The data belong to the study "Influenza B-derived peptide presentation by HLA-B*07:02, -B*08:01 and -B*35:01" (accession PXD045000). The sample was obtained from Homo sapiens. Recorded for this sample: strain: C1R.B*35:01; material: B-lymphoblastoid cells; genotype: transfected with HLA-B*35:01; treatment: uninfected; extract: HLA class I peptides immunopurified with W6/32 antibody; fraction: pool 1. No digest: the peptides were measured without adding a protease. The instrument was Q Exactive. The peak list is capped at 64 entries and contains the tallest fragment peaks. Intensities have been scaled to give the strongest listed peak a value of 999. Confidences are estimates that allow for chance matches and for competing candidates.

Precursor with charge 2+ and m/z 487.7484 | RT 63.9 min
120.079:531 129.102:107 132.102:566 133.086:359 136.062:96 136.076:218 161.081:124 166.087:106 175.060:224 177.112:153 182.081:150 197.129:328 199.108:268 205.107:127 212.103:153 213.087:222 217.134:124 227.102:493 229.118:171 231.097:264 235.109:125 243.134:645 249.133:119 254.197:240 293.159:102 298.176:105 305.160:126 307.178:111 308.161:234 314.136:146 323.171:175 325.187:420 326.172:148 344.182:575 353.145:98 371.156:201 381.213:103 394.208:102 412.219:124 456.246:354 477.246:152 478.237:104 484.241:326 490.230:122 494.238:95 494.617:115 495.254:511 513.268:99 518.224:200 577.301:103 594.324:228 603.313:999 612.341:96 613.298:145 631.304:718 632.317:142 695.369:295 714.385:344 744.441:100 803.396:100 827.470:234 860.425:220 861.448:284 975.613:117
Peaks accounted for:
344.182  y3 +PEV
518.224  b5
631.304  b6 +I
229.118  y2-H2O
326.172  y3-H2O
613.298  b6-H2O
217.134  a2
490.230  a5
603.313  a6
120.079  F immonium
Best candidate: FPDTGIPEV
ID confidence: 0.90
Modifications: none
Chemical formula: C45H67N9O15
Precursor error: +6.7 ppm
Explained intensity: 25%
Backbone bonds with an ion: 2 of 8
Order taken from the database: F1-G5, P7-V9